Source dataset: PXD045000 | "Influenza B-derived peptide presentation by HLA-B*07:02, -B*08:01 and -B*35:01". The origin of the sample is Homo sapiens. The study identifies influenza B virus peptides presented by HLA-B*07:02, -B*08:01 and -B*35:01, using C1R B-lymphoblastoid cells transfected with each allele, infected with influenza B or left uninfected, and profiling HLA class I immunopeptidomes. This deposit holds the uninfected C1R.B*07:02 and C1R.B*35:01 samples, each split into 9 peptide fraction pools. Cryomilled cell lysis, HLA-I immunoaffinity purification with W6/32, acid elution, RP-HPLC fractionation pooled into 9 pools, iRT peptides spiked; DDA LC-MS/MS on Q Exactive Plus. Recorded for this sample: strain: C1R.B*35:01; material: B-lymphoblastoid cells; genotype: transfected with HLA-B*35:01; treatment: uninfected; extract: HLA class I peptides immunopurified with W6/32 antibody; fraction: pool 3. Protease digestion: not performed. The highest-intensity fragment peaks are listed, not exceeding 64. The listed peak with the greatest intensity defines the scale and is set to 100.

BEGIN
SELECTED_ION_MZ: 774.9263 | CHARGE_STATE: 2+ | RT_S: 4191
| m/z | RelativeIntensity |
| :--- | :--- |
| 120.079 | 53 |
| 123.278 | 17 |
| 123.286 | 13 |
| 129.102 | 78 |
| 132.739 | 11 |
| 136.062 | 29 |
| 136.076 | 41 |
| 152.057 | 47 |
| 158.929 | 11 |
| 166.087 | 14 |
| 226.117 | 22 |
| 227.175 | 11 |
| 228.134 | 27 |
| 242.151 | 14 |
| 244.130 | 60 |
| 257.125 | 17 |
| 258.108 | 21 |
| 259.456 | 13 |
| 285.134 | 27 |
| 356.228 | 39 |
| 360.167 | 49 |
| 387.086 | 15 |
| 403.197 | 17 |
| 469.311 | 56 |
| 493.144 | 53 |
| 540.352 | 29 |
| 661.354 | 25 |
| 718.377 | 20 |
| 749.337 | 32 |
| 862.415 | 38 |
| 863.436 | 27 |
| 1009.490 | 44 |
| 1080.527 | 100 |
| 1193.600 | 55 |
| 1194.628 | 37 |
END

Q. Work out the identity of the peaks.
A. {"y3 +HFG": 360.167, "y6 +NQF": 749.337, "y7 +L": 862.415, "y8 +F": 1009.490, "y9 +A": 1080.527, "y10 +L": 1193.600, "y11^2+ +K": 661.354, "y12^2+ +N": 718.377, "b2 +LN": 228.134, "b3 +K": 356.228, "b4 +L": 469.311, "b5 +A": 540.352, "internal FH": 285.134, "Imm-F": 120.079}

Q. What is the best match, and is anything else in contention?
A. LNKLAFLNQFHFG
Estimated confidence: 0.99
Lower-ranked matches: none found

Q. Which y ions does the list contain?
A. y3, y6, y7, y8, y9, y10, y11 and y12.